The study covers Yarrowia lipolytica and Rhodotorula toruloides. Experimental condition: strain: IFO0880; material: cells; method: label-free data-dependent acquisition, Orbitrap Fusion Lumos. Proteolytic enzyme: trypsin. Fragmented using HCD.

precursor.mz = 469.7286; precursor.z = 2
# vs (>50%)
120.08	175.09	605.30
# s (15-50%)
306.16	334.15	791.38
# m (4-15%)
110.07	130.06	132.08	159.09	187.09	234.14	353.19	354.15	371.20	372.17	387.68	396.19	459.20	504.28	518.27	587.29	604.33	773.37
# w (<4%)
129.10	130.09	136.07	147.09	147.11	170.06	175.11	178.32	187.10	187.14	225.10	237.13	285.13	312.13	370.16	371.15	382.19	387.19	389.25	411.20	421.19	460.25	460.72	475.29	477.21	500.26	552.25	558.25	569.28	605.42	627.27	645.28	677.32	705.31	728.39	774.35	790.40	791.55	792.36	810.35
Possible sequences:
#1 FWSFHSK [confident, 99%]
Precursor mass error: -2.1 ppm
Intensity explained: 74%
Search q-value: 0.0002
Precursor neutral mass: 937.443 Da
Order not shown by the fragments: none
Ions assigned:
- imm(H), 110.07
- imm(F), 120.08
- y1-18, 129.10
- y1-17, 130.09
- y1, 147.11
- imm(W), 159.09
- internal-HS, 225.10
- y2, 234.14
- internal-FH, 285.13
- a2, 306.16
- b2, 334.15
- y3-18, 353.19
- internal-SFH-18, 354.15
- y3, 371.20
- internal-SFH, 372.17
- y6-18^2, 387.19
- y6-17^2, 387.68
- y6^2, 396.19
- b3, 421.19
- internal-SFHS, 459.20
- precursor-18^2, 460.72
- y4-18, 500.26
- y4, 518.27
- y5-18, 587.29
- y5, 605.30
- a5, 677.32
- b5, 705.31
- y6-18, 773.37
- y6, 791.38